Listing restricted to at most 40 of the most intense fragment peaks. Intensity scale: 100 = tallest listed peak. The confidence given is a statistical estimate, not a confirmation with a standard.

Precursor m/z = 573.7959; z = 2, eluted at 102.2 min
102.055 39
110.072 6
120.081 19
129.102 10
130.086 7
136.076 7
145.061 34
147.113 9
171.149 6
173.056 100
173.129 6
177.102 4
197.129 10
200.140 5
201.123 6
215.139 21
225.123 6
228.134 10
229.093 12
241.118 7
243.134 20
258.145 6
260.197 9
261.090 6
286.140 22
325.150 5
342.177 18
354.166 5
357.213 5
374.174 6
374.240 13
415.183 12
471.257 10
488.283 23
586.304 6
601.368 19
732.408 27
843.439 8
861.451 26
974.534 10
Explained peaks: y(1) +K (147.113) | y(2) +L (260.197) | y(3) +N (374.240) | y(4) +N (488.283) | y(5) +L (601.368) | y(6) +M (732.408) | y(7) +E (861.451) | y(8) +I (974.534) | b(1) +[+43.0058]-E (173.056) | b(2) +I (286.140) | b(3) +E (415.183) | y(1)-H2O (129.102) | y(1)-NH3 (130.086) | y(3)-NH3 (357.213) | y(4)-NH3 (471.257) | y(7)-H2O (843.439) | a(1) (145.061) | a(2) (258.145) | LN-CO internal (200.140) | IE-CO internal (215.139) | IE-H2O internal (225.123) | LN internal (228.134) | NN internal (229.093) | IE internal (243.134) | EM internal (261.090) | LNN internal (342.177) | IEM internal (374.174) | immonium E (102.055)
Call: [+43.0058]-EIEMLNNLK
Estimated confidence: confident
Explained intensity: 85%
Bonds covered: 8 of 8
Protein match: Dedicator of cytokinesis protein 2 (DOCK2, Q92608)
Location: 269-277
Protein's organism: Homo sapiens
Neutral mass: 1145.577 Da

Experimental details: Species: Homo sapiens. Recorded for this sample: material: T lymphocyte nuclei; extract: TiO2 phosphopeptide enrichment; silac mix: resting vs IL-2 stimulated 5 min. Enzyme: trypsin. Which fragmentation method? HCD.